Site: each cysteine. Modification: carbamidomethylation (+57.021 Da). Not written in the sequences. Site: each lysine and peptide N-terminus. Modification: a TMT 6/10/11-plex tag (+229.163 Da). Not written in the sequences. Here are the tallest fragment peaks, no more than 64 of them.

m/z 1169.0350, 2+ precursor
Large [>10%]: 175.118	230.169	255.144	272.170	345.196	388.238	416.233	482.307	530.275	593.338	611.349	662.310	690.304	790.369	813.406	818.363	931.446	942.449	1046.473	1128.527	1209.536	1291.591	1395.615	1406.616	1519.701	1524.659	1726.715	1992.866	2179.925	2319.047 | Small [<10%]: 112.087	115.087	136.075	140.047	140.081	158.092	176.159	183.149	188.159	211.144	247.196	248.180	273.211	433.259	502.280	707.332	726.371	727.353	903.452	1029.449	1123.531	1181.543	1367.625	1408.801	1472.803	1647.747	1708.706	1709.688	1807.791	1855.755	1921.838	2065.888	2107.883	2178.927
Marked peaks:
482.307: y4
611.349: y5
1046.473: b7
1291.591: y10
255.144: y2-NH3
345.196: b1
272.170: y2
230.169: cleaved tag
818.363: b5
1209.536: b8
1726.715: b12
813.406: y7
530.275: b3
593.338: y5-H2O
416.233: b2
1406.616: y11
931.446: b6
1519.701: y12
1128.527: y9
662.310: a4
690.304: b4
1992.866: y16
175.118: y1
388.238: a2
942.449: y8
1524.659: b10
790.369: a5
1395.615: b9
1855.755: b13
1029.449: b7-NH3
502.280: a3
112.087: immonium R-NH3
183.149: PI-CO internal
1921.838: y15
903.452: a6
1367.625: a9
1807.791: y14
158.092: y1-NH3
1181.543: a8
136.075: immonium Y
1647.747: y13
1709.688: b12-NH3
726.371: y6
1708.706: b12-H2O
211.144: PI internal
2065.888: b15
Best hit: DANCQLDYWESDEPIPR (99%)
Mods: only the fixed ones | Elemental formula: C98[13C]4H150N25[15N]O35S | Calculated monoisotopic mass: 2336.0582 Da | Precursor error: -1.2 ppm | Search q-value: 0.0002 | Precursor neutral mass: 2336.055 Da | Residues the ladder does not order: P14-I15

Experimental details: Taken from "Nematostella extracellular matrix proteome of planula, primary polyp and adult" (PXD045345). Sample from Nematostella vectensis. Recorded for this sample: material: decellularized mesoglea (extracellular matrix). Cleavage enzyme: trypsin. Which instrument? Q Exactive.